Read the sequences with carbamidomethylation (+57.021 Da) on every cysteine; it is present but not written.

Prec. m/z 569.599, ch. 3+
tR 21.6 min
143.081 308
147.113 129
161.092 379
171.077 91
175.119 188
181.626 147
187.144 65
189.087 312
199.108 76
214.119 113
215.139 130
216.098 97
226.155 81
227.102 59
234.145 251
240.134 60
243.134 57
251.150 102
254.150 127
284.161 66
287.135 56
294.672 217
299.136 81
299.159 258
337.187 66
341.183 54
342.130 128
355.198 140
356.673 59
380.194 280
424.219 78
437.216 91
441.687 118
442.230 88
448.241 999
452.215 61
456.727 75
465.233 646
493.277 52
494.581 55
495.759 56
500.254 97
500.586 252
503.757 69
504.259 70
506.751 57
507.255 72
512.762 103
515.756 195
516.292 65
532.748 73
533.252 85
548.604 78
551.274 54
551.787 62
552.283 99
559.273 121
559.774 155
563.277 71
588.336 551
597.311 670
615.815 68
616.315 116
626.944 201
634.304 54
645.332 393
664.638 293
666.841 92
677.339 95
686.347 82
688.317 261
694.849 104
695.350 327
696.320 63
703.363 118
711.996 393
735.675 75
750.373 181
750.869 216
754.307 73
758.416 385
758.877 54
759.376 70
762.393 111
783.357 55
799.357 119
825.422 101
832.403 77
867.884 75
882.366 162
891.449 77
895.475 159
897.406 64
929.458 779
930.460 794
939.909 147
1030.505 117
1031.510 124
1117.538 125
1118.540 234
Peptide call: M[Oxidation]KEYGEQIDPSTHR, 90%
Mods: oxidation on M1 | Chemical formula: C71H111N21O26S | Bonds covered: 6 of 13 | Precursor neutral mass: 1705.775 Da | Residues the ladder does not order: M1-E6, S11-H13
Fragment ions: 175.119 is y1 | 500.254 is y4 | 597.311 is y5 | 299.159 is y5(2+) | 356.673 is y6(2+) | 825.422 is y7 | 754.307 is b6 | 882.366 is b7 | 441.687 is b7(2+) | 533.252 is y9-17(2+) | 341.183 is b3-64
Further peaks fit a co-eluting peptide: TSQGTLSTPEDPKESK, 3+, precursor 568.95. Ions: 147.113 is y1 | 189.087 is b2 | 234.145 is y2 | 588.336 is y5 | 703.363 is y6 | 832.403 is y7 | 929.458 is y8 | 1030.505 is y9 | 1117.538 is y10

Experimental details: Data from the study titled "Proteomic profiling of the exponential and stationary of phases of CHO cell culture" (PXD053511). Taxonomy: Cricetulus griseus. Cleavage enzyme: trypsin. Instrument used: Orbitrap Eclipse. Fragmentation used: HCD.